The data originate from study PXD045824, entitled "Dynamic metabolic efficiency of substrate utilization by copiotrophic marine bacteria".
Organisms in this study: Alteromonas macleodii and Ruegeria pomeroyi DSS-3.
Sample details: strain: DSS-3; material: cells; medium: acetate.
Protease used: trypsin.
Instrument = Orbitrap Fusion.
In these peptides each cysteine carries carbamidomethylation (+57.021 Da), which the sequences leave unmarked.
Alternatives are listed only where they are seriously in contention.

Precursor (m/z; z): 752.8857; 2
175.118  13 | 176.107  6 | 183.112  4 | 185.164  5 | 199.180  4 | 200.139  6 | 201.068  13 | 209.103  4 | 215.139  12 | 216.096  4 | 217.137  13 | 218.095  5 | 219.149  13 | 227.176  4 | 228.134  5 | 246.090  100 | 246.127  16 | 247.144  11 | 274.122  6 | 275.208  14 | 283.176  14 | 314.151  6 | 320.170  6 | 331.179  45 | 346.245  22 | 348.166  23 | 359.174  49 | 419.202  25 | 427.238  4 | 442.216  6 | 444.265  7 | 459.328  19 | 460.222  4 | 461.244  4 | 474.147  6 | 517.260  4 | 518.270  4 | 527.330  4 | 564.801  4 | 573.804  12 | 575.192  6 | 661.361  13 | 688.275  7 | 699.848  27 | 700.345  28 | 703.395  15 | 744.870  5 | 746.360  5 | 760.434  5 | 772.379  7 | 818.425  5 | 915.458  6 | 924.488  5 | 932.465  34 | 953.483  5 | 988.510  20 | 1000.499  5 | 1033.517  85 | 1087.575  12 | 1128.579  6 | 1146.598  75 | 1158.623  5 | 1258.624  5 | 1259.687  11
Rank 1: GGMILTNDEDIAKK (0.99)
PTMs: none
Chemical formula: C63H109N17O23S
Calculated monoisotopic mass: 1503.7603 Da
Mass error: -2.3 ppm
Share of listed intensity explained: 59%
Bonds covered: 9 of 13
Source protein: Serine hydroxymethyltransferase (glyA1, Q5LPA8)
Protein positions: 244-257
Neutral mass: 1503.757 Da
Stretches of unproven order: G1-M3, E9-D10
Peak assignments:
  246.09 b3
  1033.52 y9
  1146.60 y10
  359.17 b4
  331.18 a4
  932.47 y8
  346.25 y3
  459.33 y4
  703.40 y6
  275.21 y2
  215.14 int(LT)
  573.80 y10(2+)
  1259.69 y11
  1128.58 y10-H2O
  200.14 int(AK)
  474.15 int(NDED)
  818.43 y7
  218.10 a3
  564.80 y10-H2O(2+)
  517.26 y9(2+)
  199.18 int(IL-CO)
  227.18 int(IL)
  216.10 int(TN)